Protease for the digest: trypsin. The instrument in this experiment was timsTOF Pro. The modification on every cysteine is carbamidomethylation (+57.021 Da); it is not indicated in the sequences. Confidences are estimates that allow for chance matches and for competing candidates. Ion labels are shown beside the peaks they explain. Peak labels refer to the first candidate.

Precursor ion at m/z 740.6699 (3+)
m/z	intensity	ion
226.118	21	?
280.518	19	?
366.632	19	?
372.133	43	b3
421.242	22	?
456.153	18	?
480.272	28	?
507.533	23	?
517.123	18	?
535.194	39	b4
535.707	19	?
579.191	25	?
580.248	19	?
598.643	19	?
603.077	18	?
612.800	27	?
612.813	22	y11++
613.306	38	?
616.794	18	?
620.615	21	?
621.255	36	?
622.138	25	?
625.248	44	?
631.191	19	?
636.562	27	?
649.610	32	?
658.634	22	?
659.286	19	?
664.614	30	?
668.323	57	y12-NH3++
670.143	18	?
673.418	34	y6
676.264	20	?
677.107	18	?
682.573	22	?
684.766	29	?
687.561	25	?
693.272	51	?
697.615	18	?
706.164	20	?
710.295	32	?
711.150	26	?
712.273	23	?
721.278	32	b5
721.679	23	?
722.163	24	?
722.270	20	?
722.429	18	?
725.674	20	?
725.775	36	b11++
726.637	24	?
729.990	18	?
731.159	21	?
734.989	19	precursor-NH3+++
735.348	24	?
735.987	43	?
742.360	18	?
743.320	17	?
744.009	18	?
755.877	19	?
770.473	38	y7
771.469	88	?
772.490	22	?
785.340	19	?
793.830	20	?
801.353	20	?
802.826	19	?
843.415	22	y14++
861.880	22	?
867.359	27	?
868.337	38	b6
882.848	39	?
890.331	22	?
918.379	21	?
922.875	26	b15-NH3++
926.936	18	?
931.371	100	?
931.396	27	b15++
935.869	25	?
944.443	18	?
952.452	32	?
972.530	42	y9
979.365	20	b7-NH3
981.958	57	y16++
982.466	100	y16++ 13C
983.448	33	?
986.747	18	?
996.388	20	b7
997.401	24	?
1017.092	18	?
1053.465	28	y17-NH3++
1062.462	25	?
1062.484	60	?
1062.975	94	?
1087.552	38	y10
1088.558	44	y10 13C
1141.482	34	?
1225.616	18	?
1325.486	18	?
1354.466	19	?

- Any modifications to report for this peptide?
  The answer is no.

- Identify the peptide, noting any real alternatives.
  PCNYWFQHDDSPSLNIVK
ID confidence: 99%

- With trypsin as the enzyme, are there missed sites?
  No, none.

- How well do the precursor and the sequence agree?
  Calculated m/z 740.6775 implies an error of -10.2 ppm.

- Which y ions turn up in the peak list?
  y6, y7, y9, y10, y11, y14 and y16.